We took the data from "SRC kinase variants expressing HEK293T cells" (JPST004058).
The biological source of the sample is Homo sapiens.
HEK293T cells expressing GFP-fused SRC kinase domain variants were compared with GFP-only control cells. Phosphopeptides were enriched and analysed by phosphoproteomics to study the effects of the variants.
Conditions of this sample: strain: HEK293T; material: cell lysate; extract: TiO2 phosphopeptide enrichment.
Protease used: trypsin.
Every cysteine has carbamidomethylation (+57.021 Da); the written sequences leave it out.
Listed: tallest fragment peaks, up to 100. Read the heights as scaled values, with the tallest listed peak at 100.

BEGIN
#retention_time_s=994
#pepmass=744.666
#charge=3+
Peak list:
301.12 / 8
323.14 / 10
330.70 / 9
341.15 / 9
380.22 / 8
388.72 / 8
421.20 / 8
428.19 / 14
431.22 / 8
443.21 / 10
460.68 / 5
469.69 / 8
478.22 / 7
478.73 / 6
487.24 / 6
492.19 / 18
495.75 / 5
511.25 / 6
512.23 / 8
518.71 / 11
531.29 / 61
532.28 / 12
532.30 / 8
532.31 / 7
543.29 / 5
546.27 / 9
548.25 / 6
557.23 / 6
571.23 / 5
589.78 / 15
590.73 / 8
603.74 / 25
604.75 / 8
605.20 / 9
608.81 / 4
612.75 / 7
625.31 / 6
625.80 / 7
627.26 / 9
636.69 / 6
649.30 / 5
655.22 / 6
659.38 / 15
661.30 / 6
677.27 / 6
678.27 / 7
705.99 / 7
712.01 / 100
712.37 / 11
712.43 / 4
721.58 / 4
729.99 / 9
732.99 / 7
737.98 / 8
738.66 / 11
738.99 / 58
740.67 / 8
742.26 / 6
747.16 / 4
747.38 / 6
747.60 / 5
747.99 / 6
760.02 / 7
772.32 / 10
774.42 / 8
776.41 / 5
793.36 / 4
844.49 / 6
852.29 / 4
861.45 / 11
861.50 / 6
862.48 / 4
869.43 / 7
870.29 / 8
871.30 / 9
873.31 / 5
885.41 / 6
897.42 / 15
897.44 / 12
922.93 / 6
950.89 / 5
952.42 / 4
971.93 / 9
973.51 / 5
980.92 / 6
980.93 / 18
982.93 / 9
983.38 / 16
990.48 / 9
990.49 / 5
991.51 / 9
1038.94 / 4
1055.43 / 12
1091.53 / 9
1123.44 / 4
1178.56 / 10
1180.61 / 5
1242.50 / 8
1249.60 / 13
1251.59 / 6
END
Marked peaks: b3-H3PO4 (341.15); b4-H3PO4 (428.19); y8++ (431.22); b8-H3PO4++ (443.21); b9-H3PO4++ (478.73); y9-NH3++ (487.24); b8++ (492.19); y9++ (495.75); b9-H2O++ (518.71); y5 (531.29); y10++ (546.27); b5-H3PO4 (557.23); b10++ (571.23); y11++ (589.78); b11-H2O++ (612.75); y12++ (625.31); y6 (659.38); b12-H2O++ (677.27); p-H3PO4+++ (712.01); p-H2O+++ (738.66); p-NH3+++ (738.99); b7-H3PO4 (772.32); y7 (774.42); b7-H2O (852.29); y8 (861.45); b7 (870.29); b8-H3PO4 (885.41); y17++ (897.42); y18-H2O++ (971.93); y18++ (980.93); b8 (983.38); y9 (990.49); y10 (1091.53); b10-H2O (1123.44); y11 (1178.56); b11 (1242.50); y12 (1249.60)
Putative peptide: RDS[+79.9663]SESQLASTESDKPTTGR
Conf.: medium, 65%
Lower-ranked matches: RDSS[+79.9663]ESQLASTESDKPTTGR (very low, 25%); RDSSES[+79.9663]QLASTESDKPTTGR (very low, 5%)
Positional isomers that this scan does not fully resolve.
Protein match: Protein ARK2N (ARK2N, Q96B23); Protein's organism: Homo sapiens; Precursor neutral mass: 2230.976 Da